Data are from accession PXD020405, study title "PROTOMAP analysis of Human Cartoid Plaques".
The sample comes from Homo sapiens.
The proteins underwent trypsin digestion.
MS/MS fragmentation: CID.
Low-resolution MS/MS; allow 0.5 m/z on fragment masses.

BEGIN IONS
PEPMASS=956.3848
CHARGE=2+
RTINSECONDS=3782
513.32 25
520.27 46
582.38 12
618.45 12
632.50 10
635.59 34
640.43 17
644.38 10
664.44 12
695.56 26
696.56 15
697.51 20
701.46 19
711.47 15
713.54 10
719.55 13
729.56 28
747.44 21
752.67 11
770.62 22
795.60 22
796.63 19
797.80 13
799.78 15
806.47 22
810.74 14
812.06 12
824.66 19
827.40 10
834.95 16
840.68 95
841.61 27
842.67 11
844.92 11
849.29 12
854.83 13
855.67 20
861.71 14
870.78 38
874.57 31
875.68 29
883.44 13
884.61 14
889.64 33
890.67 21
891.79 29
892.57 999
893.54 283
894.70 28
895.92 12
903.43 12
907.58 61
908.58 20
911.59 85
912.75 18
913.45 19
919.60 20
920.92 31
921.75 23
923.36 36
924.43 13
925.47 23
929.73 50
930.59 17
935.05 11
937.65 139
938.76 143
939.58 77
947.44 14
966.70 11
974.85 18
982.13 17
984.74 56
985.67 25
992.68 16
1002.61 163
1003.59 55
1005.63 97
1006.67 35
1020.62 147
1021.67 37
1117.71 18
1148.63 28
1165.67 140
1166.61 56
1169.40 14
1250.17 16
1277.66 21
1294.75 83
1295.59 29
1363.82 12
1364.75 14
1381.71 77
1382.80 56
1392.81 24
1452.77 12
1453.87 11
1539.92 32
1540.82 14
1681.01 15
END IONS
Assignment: ATAESASEC[Carbamidomethyl]LPC[Carbamidomethyl]DC[Propionamide]NGR (confidence 0.70)
Fragment annotation: 892.57 y7 | 893.54 y7 isotope | 1002.61 b10-H2O | 1020.62 b10 | 1165.67 y9 | 1005.63 y8 | 1294.75 y10 | 1381.71 y11 | 907.58 b9 | 1166.61 y9 isotope | 1382.80 y11 isotope | 1003.59 b10-H2O isotope | 520.27 y4 | 870.78 y15²⁺ | 1021.67 b10 isotope | 1006.67 y8 isotope | 635.59 y5 | 889.64 b9-H2O | 1539.92 y13 | 874.57 y7-H2O | 1295.59 y10 isotope | 1148.63 y9-NH3 | 729.56 b8-H2O | 1392.81 b13 | 770.62 y13²⁺ | 795.60 y6 | 747.44 b8 | 890.67 b9-H2O isotope | 908.58 b9 isotope | 1540.82 y13 isotope